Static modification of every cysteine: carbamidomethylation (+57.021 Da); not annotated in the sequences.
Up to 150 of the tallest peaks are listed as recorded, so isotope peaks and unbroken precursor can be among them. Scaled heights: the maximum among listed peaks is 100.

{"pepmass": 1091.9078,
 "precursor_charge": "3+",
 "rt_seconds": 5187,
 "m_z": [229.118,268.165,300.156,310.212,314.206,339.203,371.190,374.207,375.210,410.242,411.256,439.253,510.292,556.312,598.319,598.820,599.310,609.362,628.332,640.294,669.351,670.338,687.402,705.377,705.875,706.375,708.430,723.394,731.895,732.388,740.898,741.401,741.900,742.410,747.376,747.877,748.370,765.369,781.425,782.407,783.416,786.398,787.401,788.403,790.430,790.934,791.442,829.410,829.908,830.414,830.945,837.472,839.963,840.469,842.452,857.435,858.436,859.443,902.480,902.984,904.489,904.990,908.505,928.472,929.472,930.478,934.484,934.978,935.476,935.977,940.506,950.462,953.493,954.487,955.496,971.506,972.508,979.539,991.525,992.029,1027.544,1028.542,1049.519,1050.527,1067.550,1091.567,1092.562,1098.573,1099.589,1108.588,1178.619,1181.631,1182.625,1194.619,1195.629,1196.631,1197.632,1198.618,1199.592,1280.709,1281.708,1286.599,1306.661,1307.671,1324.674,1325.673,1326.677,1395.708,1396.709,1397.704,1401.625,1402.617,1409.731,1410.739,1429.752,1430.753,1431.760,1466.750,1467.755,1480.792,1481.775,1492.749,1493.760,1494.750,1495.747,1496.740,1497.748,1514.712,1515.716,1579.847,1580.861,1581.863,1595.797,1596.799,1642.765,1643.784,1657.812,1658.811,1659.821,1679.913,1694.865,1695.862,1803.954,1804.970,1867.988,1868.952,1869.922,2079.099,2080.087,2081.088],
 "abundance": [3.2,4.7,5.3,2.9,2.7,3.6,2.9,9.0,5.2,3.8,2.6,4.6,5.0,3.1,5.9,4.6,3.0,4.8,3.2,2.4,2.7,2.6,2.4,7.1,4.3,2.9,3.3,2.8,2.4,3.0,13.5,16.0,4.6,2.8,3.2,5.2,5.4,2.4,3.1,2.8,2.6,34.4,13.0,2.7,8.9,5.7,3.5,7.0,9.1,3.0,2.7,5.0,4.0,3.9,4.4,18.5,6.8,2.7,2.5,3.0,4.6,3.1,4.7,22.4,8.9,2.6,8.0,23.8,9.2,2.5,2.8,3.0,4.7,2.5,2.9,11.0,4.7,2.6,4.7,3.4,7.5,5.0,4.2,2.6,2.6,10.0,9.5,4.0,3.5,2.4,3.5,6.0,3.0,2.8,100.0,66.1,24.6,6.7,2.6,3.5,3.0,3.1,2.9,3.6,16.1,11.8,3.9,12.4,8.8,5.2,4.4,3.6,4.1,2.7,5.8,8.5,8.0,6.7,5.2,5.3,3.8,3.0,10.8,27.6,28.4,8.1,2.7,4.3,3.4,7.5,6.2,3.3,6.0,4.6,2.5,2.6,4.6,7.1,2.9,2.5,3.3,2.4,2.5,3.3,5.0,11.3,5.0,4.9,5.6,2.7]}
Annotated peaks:
y_7	786.398
y_8 +A	857.435
y_9 +A	928.472
y_10 +V	1027.544
y_11 +A	1098.573
y_12 +P	1195.629
y_12^2+	598.319
y_13 +E	1324.674
y_14 +A	1395.708
y_15 +A	1466.750
y_16 +E	1595.797
y_17 +V	1694.865
b_5	628.332
b_6 +I	741.401
b_7 +T	842.452
b_8 +E	971.506
b_10 +PI	1181.631
b_11 +V	1280.709
b_12 +E	1409.731
b_12^2+	705.377
b_13 +A	1480.792
b_13^2+	740.898
b_14 +V	1579.847
b_14^2+	790.430
b_15^2+ +V	839.963
b_16^2+ +E	904.489
b_19 +AAE	2079.099
y_12-NH3	1178.619
y_13-H2O	1306.661
b_6-H2O	723.394
b_8-H2O	953.493
b_13-H2O^2+	731.895
b_13-NH3^2+	732.388
b_14-H2O^2+	781.425
internal VE	229.118
internal PAV	268.165
internal VEA	300.156
internal PIV	310.212
internal PAVA	339.203
internal LQE	371.190
internal PAVAA	410.242
internal EPIV	439.253
internal PIVEA	510.292
internal PIVEAV	609.362
internal PEENAV	640.294
y_12^2+ isotope	598.820
b_12^2+ isotope	705.875
b_12^2+ 2nd isotope	706.375
b_6 isotope	742.410
y_7 isotope	787.401
y_7 2nd isotope	788.403
b_14^2+ isotope	790.934
b_14^2+ 2nd isotope	791.442
b_15^2+ isotope	840.469
y_8 isotope	858.436
y_8 2nd isotope	859.443
b_16^2+ isotope	904.990
y_9 isotope	929.472
y_9 2nd isotope	930.478
b_8-H2O isotope	954.487
b_8-H2O 2nd isotope	955.496
b_8 isotope	972.508
y_10 isotope	1028.542
b_10 isotope	1182.625
y_12 isotope	1196.631
y_12 2nd isotope	1197.632
b_11 isotope	1281.708
y_13-H2O isotope	1307.671
y_13 isotope	1325.673
y_13 2nd isotope	1326.677
y_14 isotope	1396.709
y_14 2nd isotope	1397.704
b_12 isotope	1410.739
y_15 isotope	1467.755
b_14 isotope	1580.861
b_14 2nd isotope	1581.863
y_16 isotope	1596.799
y_17 isotope	1695.862
b_19 isotope	2080.087
b_19 2nd isotope	2081.088
Putative peptide: EKLQEITEPIVEAVVEAAEPAVAAPEENAVK
Confidence: near certain
Mods: none; Formula: C144H237N35O51; Theoretical neutral mass: 3272.7028 Da; Intensity explained: 63%; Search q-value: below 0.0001; Organism: Nasonia vitripennis; Neutral mass: 3272.702 Da; Order taken from the database: E1-E5, P9-I10, P25-K31

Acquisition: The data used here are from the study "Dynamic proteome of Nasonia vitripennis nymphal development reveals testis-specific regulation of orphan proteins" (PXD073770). Source organism: Nasonia vitripennis. Enzymatic digestion was performed using trypsin. Note that the instrument was Q Exactive HF.